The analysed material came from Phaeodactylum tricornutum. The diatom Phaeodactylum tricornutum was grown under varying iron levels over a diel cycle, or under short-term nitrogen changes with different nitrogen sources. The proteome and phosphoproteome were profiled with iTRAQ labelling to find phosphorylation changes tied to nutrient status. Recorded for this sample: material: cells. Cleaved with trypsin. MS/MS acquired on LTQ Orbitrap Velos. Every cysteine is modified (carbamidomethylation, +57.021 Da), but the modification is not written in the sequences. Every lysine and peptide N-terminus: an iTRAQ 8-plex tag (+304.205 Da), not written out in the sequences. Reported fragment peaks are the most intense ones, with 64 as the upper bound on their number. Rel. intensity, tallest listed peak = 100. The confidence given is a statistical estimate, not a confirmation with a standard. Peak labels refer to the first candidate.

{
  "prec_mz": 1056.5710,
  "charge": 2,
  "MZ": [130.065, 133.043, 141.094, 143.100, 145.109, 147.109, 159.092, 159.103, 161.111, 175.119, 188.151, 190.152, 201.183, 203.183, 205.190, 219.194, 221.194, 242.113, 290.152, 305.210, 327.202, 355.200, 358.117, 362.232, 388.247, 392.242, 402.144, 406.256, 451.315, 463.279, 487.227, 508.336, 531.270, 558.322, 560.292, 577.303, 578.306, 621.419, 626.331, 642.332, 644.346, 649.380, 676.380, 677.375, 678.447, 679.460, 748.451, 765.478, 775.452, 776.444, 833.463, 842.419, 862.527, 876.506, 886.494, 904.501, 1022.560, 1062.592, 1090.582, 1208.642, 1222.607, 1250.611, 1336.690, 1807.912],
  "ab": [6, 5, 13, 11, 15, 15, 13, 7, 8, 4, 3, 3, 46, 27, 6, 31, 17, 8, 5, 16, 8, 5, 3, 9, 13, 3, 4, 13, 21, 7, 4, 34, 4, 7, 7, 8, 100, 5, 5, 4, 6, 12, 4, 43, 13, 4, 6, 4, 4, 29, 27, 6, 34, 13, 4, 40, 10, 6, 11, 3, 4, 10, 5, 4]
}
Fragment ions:
y1 +K 451.32
y2 +G 508.34
y3 +I 621.42
y4 +G 678.45
y5 +S 765.48
y6 +P 862.53
y7 +C 1022.56
y8 +W 1208.64
y10 +GA 1336.69
b1 +T 406.26
b2 +G 463.28
b3 +D 578.31
b4 +V 677.38
b5 +V 776.44
b6 +G 833.46
b7 +A 904.50
b8 +W 1090.58
b9 +C 1250.61
y5-17 748.45
b3-18 560.29
b7-18 886.49
a4 649.38
a7 876.51
a8 1062.59
a9 1222.61
internal-PSG 242.11
internal-VVGA 327.20
internal-CPSG 402.14
imm. C(cam) 133.04
imm. W 159.09
intact tag 305.21
Suggested sequence: TGDVVGAWCPSGIGK
Estimated confidence: firm
Alternatives: none found
Molecular formula: C79[13C]14H150N24[15N]2O27S | Theoretical neutral mass: 2111.1295 Da | Precursor error: -1.0 ppm | Share of listed intensity explained: 63% | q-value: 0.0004 | Protein match: Rieske domain-containing protein (PTTT1_LOCUS2448, A0A8J9X0V7) | Residues: 74-88 | Observed mass: 2111.127 Da | Residues whose order the peaks leave open: none